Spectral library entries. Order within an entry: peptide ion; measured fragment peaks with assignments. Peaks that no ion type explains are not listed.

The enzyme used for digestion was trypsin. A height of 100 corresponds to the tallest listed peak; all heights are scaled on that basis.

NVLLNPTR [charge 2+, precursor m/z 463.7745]
(713.428 | 36) [y_6]
(600.347 | 32) [y_5]
(487.263 | 21) [y_4]
(470.237 | 4) [y_4-17]
(373.219 | 12) [y_3]
(356.192 | 6) [y_3-17]
(327.202 | 11) [b_3]
(310.177 | 5) [b_3-17]
(227.176 | 4) [int. LL]
(214.118 | 28) [b_2]
(199.179 | 4) [int. LL-28]
(186.124 | 98) [a_2]
(175.119 | 20) [y_1]
(158.092 | 5) [y_1-17]
(112.087 | 5) [immonium R-17]
(87.056 | 6) [a_1]
(86.096 | 61) [immonium L/I]
(72.081 | 100) [immonium V]
(70.065 | 10) [immonium P]
Est. probability: 0.98